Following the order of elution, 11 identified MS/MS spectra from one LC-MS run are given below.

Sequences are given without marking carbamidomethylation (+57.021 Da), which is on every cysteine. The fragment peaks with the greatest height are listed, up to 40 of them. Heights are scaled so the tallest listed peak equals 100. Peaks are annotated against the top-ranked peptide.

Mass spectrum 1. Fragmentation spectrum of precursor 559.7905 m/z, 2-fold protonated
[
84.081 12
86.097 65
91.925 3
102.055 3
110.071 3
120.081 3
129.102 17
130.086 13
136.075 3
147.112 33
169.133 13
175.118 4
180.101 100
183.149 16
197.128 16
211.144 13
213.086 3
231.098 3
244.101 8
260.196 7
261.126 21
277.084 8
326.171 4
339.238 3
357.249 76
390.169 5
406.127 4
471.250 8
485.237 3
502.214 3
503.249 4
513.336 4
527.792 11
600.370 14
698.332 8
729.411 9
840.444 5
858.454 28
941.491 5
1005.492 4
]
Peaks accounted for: y1 +K 147.112, y2 +I 260.196, y3 +P 357.249, y5 +GV 513.336, y6 +S 600.370, y7 +E 729.411, y8 +E 858.454, y9 +M(ox) 1005.492, y9(2+) 503.249, b2 +LM(ox) 261.126, b3 +E 390.169, y1-H2O 129.102, y1-NH3 130.086, y3-H2O 339.238, y8-H2O 840.444, y9-CH4SO 941.491, y9-CH4SO(2+) 471.250, b2-CH4SO 197.128, b3-CH4SO 326.171, b7-CH4SO 698.332, prec-CH4SO(2+) 527.792, PI-CO internal 183.149, PI internal 211.144, M(ox)E internal 277.084, M(ox)EE internal 406.127, imm K-NH3 84.081, imm L/I 86.097, imm E 102.055
Likeliest peptide: LM(ox)EESGVPIK
Match probability: 0.99
Monoisotopic mass: 1117.5689 Da; Precursor mass error: -2.2 ppm; Stretches of unproven order: G6-V7

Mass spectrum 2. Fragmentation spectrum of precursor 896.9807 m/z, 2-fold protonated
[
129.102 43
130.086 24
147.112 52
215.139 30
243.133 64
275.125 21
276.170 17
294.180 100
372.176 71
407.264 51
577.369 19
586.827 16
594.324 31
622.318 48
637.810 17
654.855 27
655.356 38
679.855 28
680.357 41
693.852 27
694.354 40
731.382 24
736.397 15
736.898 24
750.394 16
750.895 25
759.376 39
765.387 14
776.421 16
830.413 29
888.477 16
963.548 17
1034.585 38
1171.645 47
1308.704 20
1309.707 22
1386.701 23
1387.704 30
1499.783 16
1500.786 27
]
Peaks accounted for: y1 +K 147.112, y2 +F 294.180, y3 +L 407.264, y5 +GI 577.369, y8 +KEE 963.548, y9 +A 1034.585, y10 +H 1171.645, y11 +H 1308.704, y11(2+) 654.855, b2 +LE 243.133, b3 +E 372.176, b5 +IH 622.318, b6 +H 759.376, b7 +A 830.413, b12 1386.701, b12(2+) 693.852, b13 +L 1499.783, b13(2+) 750.394, y1-H2O 129.102, y1-NH3 130.086, y2-H2O 276.170, a2 215.139, a5 594.324, a6 731.382, HH internal 275.125, y11(2+) iso1 655.356, b12(2+) iso1 694.354, b13(2+) iso1 750.895, y11 iso1 1309.707, b12 iso1 1387.704, b13 iso1 1500.786
Likeliest peptide: LEEIHHAKEEGILFK
Match probability: 0.99
Monoisotopic mass: 1791.9519 Da; Precursor mass error: -2.8 ppm; Stretches of unproven order: L1-E2, K8-E10, G11-I12

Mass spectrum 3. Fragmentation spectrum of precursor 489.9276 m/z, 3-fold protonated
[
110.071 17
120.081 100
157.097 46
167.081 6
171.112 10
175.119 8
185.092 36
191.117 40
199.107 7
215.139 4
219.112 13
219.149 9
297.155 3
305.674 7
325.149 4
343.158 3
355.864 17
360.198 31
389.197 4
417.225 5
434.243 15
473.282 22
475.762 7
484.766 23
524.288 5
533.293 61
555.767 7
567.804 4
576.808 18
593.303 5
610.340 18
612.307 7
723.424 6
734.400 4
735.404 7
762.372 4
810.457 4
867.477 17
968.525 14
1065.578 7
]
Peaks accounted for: y1 +R 175.119, y4 +GGA 360.198, y5 +I 473.282, y6 +H 610.340, y6(2+) 305.674, y7 +L 723.424, y8 +S 810.457, y9 +G 867.477, y9(2+) 434.243, y10 +T 968.525, y10(2+) 484.766, y11 +P 1065.578, y11(2+) 533.293, y12(2+) +S 576.808, y13(3+) +P 417.225, b2 +FA 219.112, y10-H2O(2+) 475.762, y11-H2O(2+) 524.288, y12-H2O(2+) 567.804, a2 191.117, PS-CO internal 157.097, PS-H2O internal 167.081, IG internal 171.112, PS internal 185.092, PT internal 199.107, SPTG internal 343.158, PTGSLH internal 593.303, imm H 110.071, imm F 120.081
Likeliest peptide: FAPSPTGSLHIGGAR
Match probability: 0.99
Monoisotopic mass: 1466.7630 Da; Precursor mass error: -1.4 ppm; Stretches of unproven order: F1-A2, G12-A14

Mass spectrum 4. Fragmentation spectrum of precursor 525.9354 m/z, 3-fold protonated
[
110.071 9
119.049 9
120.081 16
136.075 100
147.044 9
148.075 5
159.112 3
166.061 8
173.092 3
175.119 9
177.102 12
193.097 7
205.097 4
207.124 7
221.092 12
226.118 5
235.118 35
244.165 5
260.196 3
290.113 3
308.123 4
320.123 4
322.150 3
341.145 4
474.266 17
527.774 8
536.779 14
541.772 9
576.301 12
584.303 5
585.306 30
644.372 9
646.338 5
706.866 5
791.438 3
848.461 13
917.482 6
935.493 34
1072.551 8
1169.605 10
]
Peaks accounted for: y1 +R 175.119, y4 +GLE 474.266, y6 +GI 644.372, y7 +F 791.438, y8 +G 848.461, y9 +S 935.493, y10 +H 1072.551, y10(2+) 536.779, y11 +P 1169.605, y11(2+) 585.306, y14(2+) +GSV 706.866, b2 +YG 221.092, b3 +S 308.123, y9-H2O 917.482, y10-H2O(2+) 527.774, y11-H2O(2+) 576.301, b3-H2O 290.113, a2 193.097, GF-CO internal 177.102, GF internal 205.097, PH-CO internal 207.124, PH internal 235.118, PHS internal 322.150, imm H 110.071, imm F 120.081, imm Y 136.075
Likeliest peptide: YGSVPHSGFGIGLER
Match probability: 0.99
Monoisotopic mass: 1574.7841 Da; Precursor mass error: +0.1 ppm; Stretches of unproven order: G10-I11, G12-E14

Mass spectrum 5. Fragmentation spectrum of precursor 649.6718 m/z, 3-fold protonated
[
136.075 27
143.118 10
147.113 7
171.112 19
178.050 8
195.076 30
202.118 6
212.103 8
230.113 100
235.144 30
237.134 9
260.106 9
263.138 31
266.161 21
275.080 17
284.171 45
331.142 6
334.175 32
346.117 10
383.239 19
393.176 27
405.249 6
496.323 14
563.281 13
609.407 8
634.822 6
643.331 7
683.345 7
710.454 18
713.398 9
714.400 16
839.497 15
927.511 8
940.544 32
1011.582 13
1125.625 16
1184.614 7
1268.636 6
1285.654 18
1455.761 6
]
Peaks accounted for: y1 +K 147.113, y2 +H 284.171, y3 +V 383.239, y4 +L 496.323, y5 +L 609.407, y6 +T 710.454, y7 +E 839.497, y8 +T 940.544, y9 +A 1011.582, y10 +N 1125.625, y11 +C 1285.654, y11(2+) 643.331, y13 +AV 1455.761, b2 +TQ 230.113, b3 +Y 393.176, b5 +VA 563.281, y2-H2O 266.161, y11-NH3 1268.636, y11-NH3(2+) 634.822, b2-H2O 212.103, a2 202.118, VA-CO internal 143.118, VA internal 171.112, YV-CO internal 235.144, VH internal 237.134, VC internal 260.106, YV internal 263.138, CN internal 275.080, AVC internal 331.142, YVA internal 334.175, CNA internal 346.117, imm Y 136.075
Likeliest peptide: TQYVAVCNATETLLVHK
Match probability: 0.99
Monoisotopic mass: 1945.9931 Da; Precursor mass error: +0.2 ppm; Stretches of unproven order: T1-Q2

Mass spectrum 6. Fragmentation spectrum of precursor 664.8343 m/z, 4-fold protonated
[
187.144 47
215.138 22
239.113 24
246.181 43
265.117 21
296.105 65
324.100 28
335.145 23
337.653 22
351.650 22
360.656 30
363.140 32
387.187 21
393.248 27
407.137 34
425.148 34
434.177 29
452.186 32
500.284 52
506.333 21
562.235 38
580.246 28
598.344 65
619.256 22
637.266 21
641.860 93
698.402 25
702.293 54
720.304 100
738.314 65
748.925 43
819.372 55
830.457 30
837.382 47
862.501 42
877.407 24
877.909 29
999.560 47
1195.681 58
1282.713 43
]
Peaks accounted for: y2 +VK 246.181, y3 +F 393.248, y4 +L 506.333, y7 +NLE 862.501, y8 +H 999.560, y8(2+) 500.284, y10 +PV 1195.681, y10(2+) 598.344, y11 +S 1282.713, y11(2+) 641.860, y12(2+) +I 698.402, y13(2+) +T 748.925, y14(2+) +Y 830.457, b5 452.186, b6 +Q 580.246, b7 +G 637.266, b8 +T 738.314, b9 +V 837.382, b4-H2O 363.140, b5-H2O 434.177, b6-H2O 562.235, b7-H2O 619.256, b8-H2O 720.304, b8-H2O(2+) 360.656, b9-H2O 819.372, TI-CO internal 187.144, TI internal 215.138, YT internal 265.117, CY-CO internal 296.105, CY internal 324.100, CYT-H2O internal 407.137, CYT internal 425.148
Likeliest peptide: EGGHAQGTVCYTISPVHNLELFVK
Match probability: 0.99
Monoisotopic mass: 2655.3115 Da; Precursor mass error: -1.3 ppm; Stretches of unproven order: E1-A5, P15-V16, N18-E20, V23-K24

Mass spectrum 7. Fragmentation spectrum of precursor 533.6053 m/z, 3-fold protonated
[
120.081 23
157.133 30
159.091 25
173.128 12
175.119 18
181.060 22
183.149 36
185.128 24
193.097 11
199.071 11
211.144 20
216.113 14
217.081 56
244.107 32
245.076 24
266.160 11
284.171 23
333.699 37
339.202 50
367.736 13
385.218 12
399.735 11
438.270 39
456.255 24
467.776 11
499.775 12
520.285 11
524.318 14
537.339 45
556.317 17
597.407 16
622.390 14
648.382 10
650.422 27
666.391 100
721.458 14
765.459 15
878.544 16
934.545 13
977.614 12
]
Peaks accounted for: y1 +R 175.119, y6(2+) 399.735, y8(2+) +AE 499.775, y9(2+) +L 556.317, b2 +DE 245.076, y5-CH4SO 597.407, y6-CH4SO(2+) 367.736, y8-CH4SO 934.545, y8-CH4SO(2+) 467.776, y9-CH4SO(2+) 524.318, a2 217.081, imm W 159.091
Likeliest peptide: DEGWLAEHM(ox)LILR
Match probability: 0.90
Monoisotopic mass: 1597.7923 Da; Precursor mass error: +1.1 ppm; Stretches of unproven order: D1-E2, G3-W4, A6-E7, H8-L12

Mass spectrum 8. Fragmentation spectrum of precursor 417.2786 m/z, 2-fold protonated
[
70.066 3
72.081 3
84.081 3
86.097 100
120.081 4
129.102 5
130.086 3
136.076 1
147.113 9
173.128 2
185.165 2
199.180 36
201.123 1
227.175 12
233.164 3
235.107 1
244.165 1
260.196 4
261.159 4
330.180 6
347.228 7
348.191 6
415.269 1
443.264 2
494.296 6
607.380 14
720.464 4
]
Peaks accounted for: y1 +K 147.113, y2 +I 260.196, y3 +S 347.228, y4 +F 494.296, y5 +L 607.380, y6 +L 720.464, b2 +LL 227.175, y1-H2O 129.102, y1-NH3 130.086, a2 199.180, SI-CO internal 173.128, SI internal 201.123, LF-CO internal 233.164, FS internal 235.107, LF internal 261.159, LFS-H2O internal 330.180, LFS internal 348.191, imm K-NH3 84.081, imm L/I 86.097, imm F 120.081
Likeliest peptide: LLLFSIK
Match probability: 0.99
Monoisotopic mass: 832.5422 Da; Precursor mass error: +0.5 ppm; Stretches of unproven order: none

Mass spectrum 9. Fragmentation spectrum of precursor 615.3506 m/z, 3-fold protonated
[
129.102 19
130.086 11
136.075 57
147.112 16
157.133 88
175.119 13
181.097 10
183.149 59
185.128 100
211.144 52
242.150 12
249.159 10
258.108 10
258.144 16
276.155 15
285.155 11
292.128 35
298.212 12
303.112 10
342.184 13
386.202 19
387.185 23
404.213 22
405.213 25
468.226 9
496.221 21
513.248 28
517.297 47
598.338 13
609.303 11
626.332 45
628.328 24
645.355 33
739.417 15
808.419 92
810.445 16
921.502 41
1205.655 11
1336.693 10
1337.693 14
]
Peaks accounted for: y1 +K 147.112, y2 +E 276.155, y3 +Q 404.213, y4 +L 517.297, y5 +Q 645.355, y6 +Y 808.419, y7 +L 921.502, y10 +GNI 1205.655, y11 +M 1336.693, b2 +AL 185.128, b3 +L 298.212, b8 810.445, y1-H2O 129.102, y1-NH3 130.086, y2-H2O 258.144, y3-H2O 386.202, y3-NH3 387.185, y5-NH3 628.328, a2 157.133, LP-CO internal 183.149, LP internal 211.144, QL internal 242.150, QE internal 258.108, GNI internal 285.155, YQ internal 292.128, MGN internal 303.112, PLM internal 342.184, LYQ internal 405.213, PLMGN internal 513.248, PLMGNI internal 626.332, imm Y 136.075, y11 iso1 1337.693
Likeliest peptide: ALLPLMGNILYQLQEK
Match probability: 0.99
Monoisotopic mass: 1843.0277 Da; Precursor mass error: +1.2 ppm; Stretches of unproven order: A1-L2, P4-L5, G7-N8

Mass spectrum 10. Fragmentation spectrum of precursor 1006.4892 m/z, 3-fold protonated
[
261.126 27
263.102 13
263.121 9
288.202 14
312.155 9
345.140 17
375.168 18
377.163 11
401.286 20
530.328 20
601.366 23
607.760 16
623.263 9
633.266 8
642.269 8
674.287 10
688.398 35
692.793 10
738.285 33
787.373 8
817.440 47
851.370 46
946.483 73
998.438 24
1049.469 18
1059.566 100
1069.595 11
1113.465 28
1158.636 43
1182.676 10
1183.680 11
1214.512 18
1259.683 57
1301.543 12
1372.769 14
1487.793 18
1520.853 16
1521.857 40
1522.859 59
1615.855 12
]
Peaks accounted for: y2 +LR 288.202, y3 +L 401.286, y4 +E 530.328, y5 +A 601.366, y6 +S 688.398, y7 +E 817.440, y8 +E 946.483, y9 +L 1059.566, y10 +V 1158.636, y11 +T 1259.683, y12 +L 1372.769, y13 +D 1487.793, y15 +GA 1615.855, b5 623.263, b6 +D 738.285, b7 +I 851.370, b8 +F 998.438, b9 +D 1113.465, b10 +T 1214.512, b10(2+) 607.760, b11 +S 1301.543, b6-CH4SO 674.287, b7-CH4SO 787.373, b9-CH4SO 1049.469, b11-H2O(2+) 642.269, b12-H2O(2+) 692.793, FD internal 263.102, TGAD internal 345.140
Likeliest peptide: RM(ox)GFDDIFDTSTGADLTVLEESAELLR
Match probability: 0.99
Monoisotopic mass: 3016.4335 Da; Precursor mass error: +4.0 ppm; Stretches of unproven order: R1-D5, G13-A14, L26-R27

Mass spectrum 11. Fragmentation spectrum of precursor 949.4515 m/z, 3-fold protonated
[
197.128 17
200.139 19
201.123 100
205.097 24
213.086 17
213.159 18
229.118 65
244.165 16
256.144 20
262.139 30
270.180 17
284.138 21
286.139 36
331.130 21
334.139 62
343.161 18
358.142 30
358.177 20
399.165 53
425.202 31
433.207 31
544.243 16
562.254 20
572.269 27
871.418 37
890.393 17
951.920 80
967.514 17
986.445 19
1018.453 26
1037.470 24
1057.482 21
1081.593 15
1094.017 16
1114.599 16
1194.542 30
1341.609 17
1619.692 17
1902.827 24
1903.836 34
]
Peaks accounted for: y2 +DK 262.139, y3 +Y 425.202, y4 +F 572.269, y7 +GIE 871.418, y8 +D 986.445, y9 +A 1057.482, y10 +H 1194.542, y11 +F 1341.609, y13 +DY 1619.692, y15 +PW 1902.827, y15(2+) 951.920, b2 +EV 229.118, b4 +FG 433.207, b5 +E 562.254, b3-H2O 358.177, b5-H2O 544.243, a2 201.123, FG internal 205.097, VL internal 213.159, PW-CO internal 256.144, VLG internal 270.180, PW internal 284.138, GEV internal 286.139, FGE internal 334.139, PWD internal 399.165, y15 iso1 1903.836
Likeliest peptide: EVFGEVLGLPWDYFHADGIEFYDK
Match probability: 0.99
Monoisotopic mass: 2845.3275 Da; Precursor mass error: +1.8 ppm; Stretches of unproven order: E1-V2, F3-G4, V6-L9, P10-W11, D12-Y13, G18-E20, D23-K24

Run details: Sample conditions: organism: SEM1b microbial consortium (Ruminiclostridium thermocellum, Coprothermobacter proteolyticus, Methanothermobacter thermautotrophicus and others); material: cells from culture; medium: spruce cellulose medium; time: 18 h. Proteins were digested with trypsin. Mass spectrometer: Q Exactive. Fragmentation method: HCD.